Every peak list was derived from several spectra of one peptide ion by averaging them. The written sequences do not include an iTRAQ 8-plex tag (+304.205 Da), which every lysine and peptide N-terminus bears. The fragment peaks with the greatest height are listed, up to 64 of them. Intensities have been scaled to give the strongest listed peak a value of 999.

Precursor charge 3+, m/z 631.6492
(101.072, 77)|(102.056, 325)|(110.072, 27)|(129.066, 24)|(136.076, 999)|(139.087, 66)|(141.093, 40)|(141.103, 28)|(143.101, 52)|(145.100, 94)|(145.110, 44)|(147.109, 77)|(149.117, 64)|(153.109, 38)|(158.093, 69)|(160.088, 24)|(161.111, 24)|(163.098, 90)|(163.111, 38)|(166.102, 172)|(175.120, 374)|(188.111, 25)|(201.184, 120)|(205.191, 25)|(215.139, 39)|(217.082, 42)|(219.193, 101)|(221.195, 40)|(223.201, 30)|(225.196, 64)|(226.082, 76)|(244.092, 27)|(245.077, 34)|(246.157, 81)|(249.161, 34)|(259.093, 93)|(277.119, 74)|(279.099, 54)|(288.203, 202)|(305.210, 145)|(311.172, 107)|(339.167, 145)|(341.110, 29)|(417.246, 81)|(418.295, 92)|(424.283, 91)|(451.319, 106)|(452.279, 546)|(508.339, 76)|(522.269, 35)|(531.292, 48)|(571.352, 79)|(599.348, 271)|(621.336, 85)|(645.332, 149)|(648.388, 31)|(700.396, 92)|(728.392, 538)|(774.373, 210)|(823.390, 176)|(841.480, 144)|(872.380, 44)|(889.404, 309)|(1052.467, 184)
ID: FFELYDENNELR
Match probability: 0.99
Not ruled out: none found
Elemental formula: C79[13C]7H125N20[15N]O27
Calculated monoisotopic mass: 1891.9259 Da
Share of listed intensity explained: 67%
Source protein: Oligopeptidase A (prlC, P27298)
Residues: 393-404
Protein's organism: Escherichia coli
Peak identities:
ion	m/z
Y immonium	136.076
b1	452.279
b3	728.392
y1	175.120
E immonium	102.056
y7	889.404
b2	599.348
y6	774.373
y2	288.203
y8	1052.467
y5	645.332
intact tag	305.210
b4	841.480
a3	700.396
a1	424.283
y3	417.246
a2	571.352
int(EN-H2O)	226.082
int(FE)	277.119
y1-NH3	158.093
int(YD)	279.099
y4	531.292
y7-NH3	872.380
int(DE-CO)	217.082
int(DE)	245.077
int(EN)	244.092

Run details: The sample is from Escherichia coli. Fragmentation by HCD.